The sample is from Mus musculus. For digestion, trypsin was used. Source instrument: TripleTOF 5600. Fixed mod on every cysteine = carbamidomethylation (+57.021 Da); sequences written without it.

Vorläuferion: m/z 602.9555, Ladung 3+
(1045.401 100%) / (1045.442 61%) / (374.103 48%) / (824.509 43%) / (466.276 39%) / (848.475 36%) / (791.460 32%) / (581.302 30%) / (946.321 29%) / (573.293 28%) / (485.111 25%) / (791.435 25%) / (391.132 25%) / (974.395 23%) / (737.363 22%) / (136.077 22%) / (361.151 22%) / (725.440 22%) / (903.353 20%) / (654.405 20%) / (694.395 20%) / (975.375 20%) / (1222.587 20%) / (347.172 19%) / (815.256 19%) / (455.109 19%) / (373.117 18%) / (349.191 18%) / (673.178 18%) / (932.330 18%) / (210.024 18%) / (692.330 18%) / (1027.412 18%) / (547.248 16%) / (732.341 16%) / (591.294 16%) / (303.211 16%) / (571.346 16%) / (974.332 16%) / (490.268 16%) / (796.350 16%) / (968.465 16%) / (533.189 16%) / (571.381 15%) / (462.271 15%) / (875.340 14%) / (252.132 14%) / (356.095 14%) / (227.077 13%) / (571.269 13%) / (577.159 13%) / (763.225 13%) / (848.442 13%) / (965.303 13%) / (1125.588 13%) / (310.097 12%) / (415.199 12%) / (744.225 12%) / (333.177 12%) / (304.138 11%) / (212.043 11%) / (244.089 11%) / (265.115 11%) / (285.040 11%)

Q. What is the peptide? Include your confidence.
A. QDM[Oxidation]PPPGGYGPIDYKR
Match probability: 99%
Lower-ranked matches: none found

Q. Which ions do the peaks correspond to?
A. 136.077 = immonium Y | 244.089 = b2 | 252.132 = internal PPG | 303.211 = y2 | 373.117 = b3-H2O | 374.103 = b3-NH3 | 391.132 = b3 | 466.276 = y3 | 581.302 = y4 | 694.395 = y5 | 791.435 = y6 | 848.475 = y7 | 1125.588 = y10

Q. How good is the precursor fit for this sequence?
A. Calculated m/z: 602.9542; error: +2.2 ppm.

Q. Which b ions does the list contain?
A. b2 and b3.

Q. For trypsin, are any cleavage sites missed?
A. The sequence shows 1: after K15.

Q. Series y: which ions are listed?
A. y2, y3, y4, y5, y6, y7 and y10.